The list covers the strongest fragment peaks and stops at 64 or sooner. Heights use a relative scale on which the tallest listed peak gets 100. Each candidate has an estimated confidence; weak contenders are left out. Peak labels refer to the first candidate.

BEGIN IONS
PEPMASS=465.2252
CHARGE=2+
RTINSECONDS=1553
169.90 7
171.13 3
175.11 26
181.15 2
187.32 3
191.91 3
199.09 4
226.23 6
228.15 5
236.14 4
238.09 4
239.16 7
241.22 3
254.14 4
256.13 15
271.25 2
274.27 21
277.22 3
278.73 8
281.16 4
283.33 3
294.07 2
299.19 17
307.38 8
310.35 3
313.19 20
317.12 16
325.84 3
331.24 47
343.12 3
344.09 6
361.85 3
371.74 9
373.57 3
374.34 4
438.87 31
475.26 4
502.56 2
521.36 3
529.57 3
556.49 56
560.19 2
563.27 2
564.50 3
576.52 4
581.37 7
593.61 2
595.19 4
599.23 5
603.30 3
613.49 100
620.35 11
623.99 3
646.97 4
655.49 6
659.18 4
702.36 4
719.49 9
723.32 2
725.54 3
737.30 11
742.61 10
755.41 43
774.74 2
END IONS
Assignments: 175.11 (y1 +R); 274.27 (y2 +V); 331.24 (y3 +G); 556.49 (y5 +PQ); 613.49 (y6 +G); 742.61 (y7 +E); 371.74 (y7++); 317.12 (b3 +[Carbamyl]-GSE); 374.34 (b4 +G); 599.23 (b6 +PQ); 755.41 (b8 +GV); 256.13 (y2-H2O); 313.19 (y3-H2O); 299.19 (b3-H2O); 581.37 (b6-H2O); 737.30 (b8-H2O)
Rank 1: [Carbamyl]-GSEGPQGVR (0.90)
Chemical formula: C36H60N14O15
Theoretical neutral mass: 928.4363 Da
Explained intensity: 65%
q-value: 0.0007
Protein: Collagen alpha-1(I) chain (COL1A1, P02452)
Stretches of unproven order: G1-S2, P5-Q6

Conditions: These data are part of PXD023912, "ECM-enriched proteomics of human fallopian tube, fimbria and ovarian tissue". The specimen is from Homo sapiens. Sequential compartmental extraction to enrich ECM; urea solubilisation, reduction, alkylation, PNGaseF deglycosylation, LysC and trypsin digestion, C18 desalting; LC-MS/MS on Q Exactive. Conditions of this sample: material: fimbria; clinical group: healthy; extract: ECM-enriched fraction. Peptides were generated by digestion with trypsin. Spectra were acquired on Q Exactive. Fragment tolerance: 0.5 m/z.